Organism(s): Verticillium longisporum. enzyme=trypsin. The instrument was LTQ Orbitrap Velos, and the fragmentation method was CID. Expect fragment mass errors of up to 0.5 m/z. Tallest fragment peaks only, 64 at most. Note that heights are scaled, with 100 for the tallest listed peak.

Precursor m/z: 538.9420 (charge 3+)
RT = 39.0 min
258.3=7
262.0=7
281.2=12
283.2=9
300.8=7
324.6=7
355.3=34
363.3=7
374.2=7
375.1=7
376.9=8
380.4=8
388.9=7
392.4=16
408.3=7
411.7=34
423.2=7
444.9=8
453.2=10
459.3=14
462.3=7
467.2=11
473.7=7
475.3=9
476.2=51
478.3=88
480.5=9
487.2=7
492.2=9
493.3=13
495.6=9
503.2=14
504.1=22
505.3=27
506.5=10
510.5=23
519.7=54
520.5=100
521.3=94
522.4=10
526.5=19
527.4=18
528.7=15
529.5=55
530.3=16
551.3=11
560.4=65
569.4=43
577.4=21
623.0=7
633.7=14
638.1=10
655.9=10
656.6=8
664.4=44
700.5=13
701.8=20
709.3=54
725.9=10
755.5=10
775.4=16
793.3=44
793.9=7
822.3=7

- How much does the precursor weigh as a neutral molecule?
  First m/z − 1.00728, then × 3: 1613.804 Da.

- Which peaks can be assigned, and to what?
  y4: 478.3
y5: 577.4
y6: 664.4
y7: 793.3
b7: 709.3
b7++: 355.3
b8: 822.3
b8++: 411.7
b9++: 476.2
b10++: 519.7
b11++: 569.4
y3-H2O: 363.3
b5-H2O: 492.2
b9-H2O++: 467.2
b14-H2O++: 725.9
b11-H2O++ or y5-NH3: 560.4

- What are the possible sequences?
  - HDGTVQALESVPSFK: 0.99